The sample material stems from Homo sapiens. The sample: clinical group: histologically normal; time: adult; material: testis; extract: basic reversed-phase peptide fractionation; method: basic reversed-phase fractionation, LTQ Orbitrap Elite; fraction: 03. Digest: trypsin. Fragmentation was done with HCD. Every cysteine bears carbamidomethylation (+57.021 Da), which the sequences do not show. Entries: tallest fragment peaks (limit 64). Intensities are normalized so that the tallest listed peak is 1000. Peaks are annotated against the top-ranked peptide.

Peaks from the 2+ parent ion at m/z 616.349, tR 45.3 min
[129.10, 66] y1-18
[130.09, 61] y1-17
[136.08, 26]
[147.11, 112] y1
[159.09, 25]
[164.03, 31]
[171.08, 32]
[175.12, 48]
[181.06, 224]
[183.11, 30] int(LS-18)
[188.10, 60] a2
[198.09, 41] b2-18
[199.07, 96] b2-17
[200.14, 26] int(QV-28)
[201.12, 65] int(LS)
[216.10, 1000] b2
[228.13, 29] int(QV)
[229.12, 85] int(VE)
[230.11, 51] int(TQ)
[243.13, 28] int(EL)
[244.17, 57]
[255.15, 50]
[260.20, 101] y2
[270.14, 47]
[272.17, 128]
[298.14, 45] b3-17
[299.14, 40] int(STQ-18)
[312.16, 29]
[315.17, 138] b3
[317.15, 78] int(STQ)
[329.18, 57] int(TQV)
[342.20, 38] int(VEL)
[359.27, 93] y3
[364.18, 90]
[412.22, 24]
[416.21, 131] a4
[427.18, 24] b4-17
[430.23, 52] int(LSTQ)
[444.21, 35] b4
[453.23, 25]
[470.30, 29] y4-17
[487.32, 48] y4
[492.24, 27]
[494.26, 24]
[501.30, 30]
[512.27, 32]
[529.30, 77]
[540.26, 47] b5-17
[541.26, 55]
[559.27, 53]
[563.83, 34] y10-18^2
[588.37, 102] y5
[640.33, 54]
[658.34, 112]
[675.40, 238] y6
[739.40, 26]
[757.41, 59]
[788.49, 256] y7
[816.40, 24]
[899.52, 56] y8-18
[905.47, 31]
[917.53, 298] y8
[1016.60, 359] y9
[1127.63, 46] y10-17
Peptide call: SQVELSTQVIK
Estimated confidence: secure, 99%
Molecular formula: C53H94N14O19; Theoretical neutral mass: 1230.6820 Da; Backbone bonds with an ion: 9 of 10; Protein match: Tudor domain-containing protein 6 (TDRD6, O60522); Organism: Homo sapiens; Order taken from the database: S1-Q2